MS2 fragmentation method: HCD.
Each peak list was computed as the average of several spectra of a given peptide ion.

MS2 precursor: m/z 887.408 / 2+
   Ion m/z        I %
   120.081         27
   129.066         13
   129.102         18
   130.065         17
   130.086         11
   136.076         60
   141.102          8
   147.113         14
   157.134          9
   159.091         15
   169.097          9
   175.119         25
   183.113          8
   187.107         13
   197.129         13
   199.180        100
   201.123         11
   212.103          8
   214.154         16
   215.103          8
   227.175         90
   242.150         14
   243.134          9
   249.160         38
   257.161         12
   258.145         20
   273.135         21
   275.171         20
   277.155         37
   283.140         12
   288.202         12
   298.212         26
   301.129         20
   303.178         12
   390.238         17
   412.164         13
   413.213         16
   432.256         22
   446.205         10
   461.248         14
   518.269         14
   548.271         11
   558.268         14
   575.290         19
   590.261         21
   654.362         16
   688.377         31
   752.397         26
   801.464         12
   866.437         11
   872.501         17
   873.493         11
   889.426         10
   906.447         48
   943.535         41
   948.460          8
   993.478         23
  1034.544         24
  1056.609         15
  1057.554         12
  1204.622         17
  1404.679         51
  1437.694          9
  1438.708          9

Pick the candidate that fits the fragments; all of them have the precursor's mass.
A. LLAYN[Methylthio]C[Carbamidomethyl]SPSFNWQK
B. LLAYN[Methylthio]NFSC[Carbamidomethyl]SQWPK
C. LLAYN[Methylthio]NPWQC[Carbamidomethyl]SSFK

The answer is A. Count the b and y ions that match: 8 for A, 3 for B and 3 for C.

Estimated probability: 99%
Peak annotations:
| m/z | ion |
|---|---|
| 120.081 | Imm-F |
| 129.102 | y1-H2O |
| 130.086 | y1-NH3 |
| 136.076 | Imm-Y |
| 147.113 | y1 |
| 159.091 | Imm-W |
| 199.180 | a2 |
| 227.175 | b2 |
| 257.161 | y2-H2O |
| 258.145 | y2-NH3 |
| 275.171 | y2 |
| 298.212 | b3 |
| 446.205 | PSFN internal |
| 461.248 | y3 |
| 558.268 | y4-NH3 |
| 575.290 | y4 |
| 889.426 | y7-NH3 |
| 906.447 | y7 |
| 993.478 | y8 |